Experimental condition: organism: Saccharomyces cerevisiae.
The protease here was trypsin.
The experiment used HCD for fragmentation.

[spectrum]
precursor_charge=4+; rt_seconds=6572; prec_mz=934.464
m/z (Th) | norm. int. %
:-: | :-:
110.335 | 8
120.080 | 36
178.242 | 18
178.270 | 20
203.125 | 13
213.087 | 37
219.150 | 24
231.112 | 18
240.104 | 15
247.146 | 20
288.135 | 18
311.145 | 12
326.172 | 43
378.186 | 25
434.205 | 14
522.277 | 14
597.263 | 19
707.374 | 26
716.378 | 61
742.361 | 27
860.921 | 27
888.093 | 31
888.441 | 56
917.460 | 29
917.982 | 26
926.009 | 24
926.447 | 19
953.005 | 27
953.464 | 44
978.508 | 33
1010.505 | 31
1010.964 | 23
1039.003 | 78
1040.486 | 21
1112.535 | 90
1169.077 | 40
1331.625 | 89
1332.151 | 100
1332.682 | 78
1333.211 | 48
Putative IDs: {"FASAGYMVFVPDILFGDAISSDKPIDRDAWFQR": "90%"}
Mods: none | Chemical formula: C173H252N42O49S | Residues the ladder does not order: F1-G5, M7-I13, D17-A18, S20-D22, K23-D26, R27-D28, A29-R33
Peak annotations: immonium F = 120.080, b3-18 = 288.135, int PDI = 326.172, int MVF = 378.186, b5 = 434.205, b6 = 597.263, y5 = 707.374, y11^2+ = 716.378, y14^2+ = 860.921, y15^2+ = 917.460, y7 = 978.508, y17^2+ = 1010.505, y18^2+ = 1039.003, y19^2+ = 1112.535, y20^2+ = 1169.077